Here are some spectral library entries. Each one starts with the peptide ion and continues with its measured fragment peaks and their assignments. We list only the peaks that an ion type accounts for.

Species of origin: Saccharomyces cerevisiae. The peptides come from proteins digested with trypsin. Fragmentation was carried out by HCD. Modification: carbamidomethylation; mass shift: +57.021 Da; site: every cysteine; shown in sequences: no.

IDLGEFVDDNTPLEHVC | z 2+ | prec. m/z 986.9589
120.081 37 Imm-F
201.125 35 a2
229.120 42 b2
399.227 13 b4
415.183 61 y3
528.272 17 b5
647.343 11 a6
675.339 15 b6
754.362 100 y6
855.412 19 y7
969.452 14 y8
1084.490 27 y9
1199.511 67 y10
1298.577 50 y11
1445.651 34 y12
1446.651 36 y12 M+1
1631.720 12 y14
Chance of being right: 99%

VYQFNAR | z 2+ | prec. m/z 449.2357
84.045 11 Imm-Q-NH3
101.072 13 Imm-Q
112.088 2 Imm-R-NH3
120.081 21 Imm-F
136.077 100 Imm-Y
158.094 4 y1-NH3
175.120 19 y1
229.131 3 y2-NH3
235.146 47 a2
246.158 4 y2
263.141 7 b2
276.137 2 int QF
292.132 7 int YQ
343.176 5 y3-NH3
360.202 8 y3
391.201 39 b3
490.245 3 y4-NH3
507.272 42 y4
618.305 16 y5-NH3
635.331 70 y5
781.371 2 y6-NH3
798.395 25 y6
Chance of being right: 99%

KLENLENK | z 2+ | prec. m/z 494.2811
84.045 1 Imm-E-H2O
84.081 11 Imm-K-NH3
86.097 100 Imm-L/I
101.108 1 a1
102.056 2 Imm-E
129.103 20 y1-H2O
130.087 6 y1-NH3
147.114 23 y1
242.189 5 b2
261.158 3 y2
357.181 2 int LEN
485.768 2 parent-NH3++
746.375 2 y6
859.459 2 y7
Chance of being right: 99%

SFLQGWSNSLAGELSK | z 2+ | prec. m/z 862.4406
101.071 12 Imm-Q
120.081 72 Imm-F
129.103 34 y1-H2O
130.087 10 y1-NH3
147.114 30 y1
159.093 13 Imm-W
207.115 83 a2
234.147 27 y2
235.110 100 b2
242.152 44 int LAG
299.175 9 int LQG
347.232 17 y3
348.195 29 b3
494.265 8 y10-H2O++
533.297 37 y5
604.335 38 y6
717.420 12 y7
804.453 12 y8
806.382 15 b7
918.495 17 y9
990.443 8 b9-NH3
1005.529 42 y10
1191.614 14 y11
1248.630 46 y12
1359.667 8 y13-NH3
Chance of being right: 99%